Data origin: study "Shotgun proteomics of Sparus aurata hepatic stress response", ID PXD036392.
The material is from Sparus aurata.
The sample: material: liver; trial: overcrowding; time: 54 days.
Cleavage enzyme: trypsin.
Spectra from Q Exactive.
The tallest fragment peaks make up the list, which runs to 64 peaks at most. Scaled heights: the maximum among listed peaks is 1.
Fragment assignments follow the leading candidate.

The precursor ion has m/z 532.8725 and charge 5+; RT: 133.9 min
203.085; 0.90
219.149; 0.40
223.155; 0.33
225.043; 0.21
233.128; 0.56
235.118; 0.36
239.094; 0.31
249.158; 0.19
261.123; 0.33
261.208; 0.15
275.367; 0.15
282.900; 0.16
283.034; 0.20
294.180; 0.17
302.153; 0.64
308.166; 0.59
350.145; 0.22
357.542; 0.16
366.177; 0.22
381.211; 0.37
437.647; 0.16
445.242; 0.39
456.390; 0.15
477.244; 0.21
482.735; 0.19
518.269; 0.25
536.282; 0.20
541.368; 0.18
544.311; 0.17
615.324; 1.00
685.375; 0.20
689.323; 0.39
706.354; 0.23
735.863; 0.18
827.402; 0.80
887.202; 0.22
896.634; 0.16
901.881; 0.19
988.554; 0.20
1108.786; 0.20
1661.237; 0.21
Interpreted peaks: {"294.180": "y2 +FK", "381.211": "y3 +S", "518.269": "y4 +H", "615.324": "y5 +P", "308.166": "y5++", "827.402": "y7 +PD", "482.735": "y8++ +H", "203.085": "b2 +MA", "302.153": "b3 +V", "350.145": "int(HPD)", "366.177": "int(HID)", "445.242": "int(PYIA)", "477.244": "int(PEIH)", "544.311": "int(PYIAV)", "689.323": "int(PEIHPD)"}
Assignment: MAVFPYIAVHIDPEIHPDPHSFK
Estimated confidence: very likely, 90%
PTMs: none; Calculated monoisotopic mass: 2659.3257 Da; Explained intensity: 52%; Bonds covered: 8 of 22; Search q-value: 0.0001; Protein's organism: Sparus aurata; Precursor neutral mass: 2659.326 Da; Order not shown by the fragments: M1-A2, F4-I15, P17-D18, F22-K23